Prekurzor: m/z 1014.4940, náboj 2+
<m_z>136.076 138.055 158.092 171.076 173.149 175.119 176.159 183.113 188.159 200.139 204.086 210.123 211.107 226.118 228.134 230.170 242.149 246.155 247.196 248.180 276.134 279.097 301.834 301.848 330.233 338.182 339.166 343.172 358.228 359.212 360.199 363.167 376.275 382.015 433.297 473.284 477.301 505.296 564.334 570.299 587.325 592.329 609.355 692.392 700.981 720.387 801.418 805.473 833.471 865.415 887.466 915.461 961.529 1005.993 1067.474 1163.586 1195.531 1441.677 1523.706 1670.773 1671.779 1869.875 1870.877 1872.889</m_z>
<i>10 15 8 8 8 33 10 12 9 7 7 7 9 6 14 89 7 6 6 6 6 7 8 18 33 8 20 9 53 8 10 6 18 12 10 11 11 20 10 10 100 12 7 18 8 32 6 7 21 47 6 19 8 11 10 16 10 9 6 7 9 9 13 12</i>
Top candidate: (+229.16)-QFSQLQSDYDNLNAR (0.90)
Calculated mass: 2026.9911 Da
Precursor mass error: -8.7 ppm
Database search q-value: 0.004
Source protein: Paramyosin (A0A286QYA2)
Residues: 254-268
Precursor neutral mass: 2026.973 Da
Residues the ladder does not order: S7-D8, Y9-D10
Peak assignments: 136.076 imm(Y), 158.092 y1-NH3, 175.119 y1, 200.139 int(NL-CO), 228.134 int(NL), 230.170 intact tag, 242.149 int(QL), 246.155 y2, 279.097 int(DY), 330.233 a1, 343.172 y3-NH3, 358.228 b1, 360.199 y3, 363.167 int(FSQ), 473.284 y4, 477.301 a2, 505.296 b2, 564.334 a3, 570.299 y5-NH3, 587.325 y5, 592.329 b3, 692.392 a4, 720.387 b4, 805.473 a5, 833.471 b5, 865.415 y7, 961.529 b6, 1005.993 parent-NH3^2, 1067.474 y9, 1163.586 b8, 1195.531 y10, 1441.677 b10, 1523.706 y13, 1670.773 y14, 1671.779 y14 13C

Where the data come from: Taxonomy: Haliotis discus hannai. Recorded for this sample: run type: fraction series; material: cerebral ganglion; time of day: 00:00 (group D) and 12:00 (group L) mixed in TMT set. Proteolytic enzyme: trypsin. Note that the data were acquired on LTQ FT with HCD fragmentation.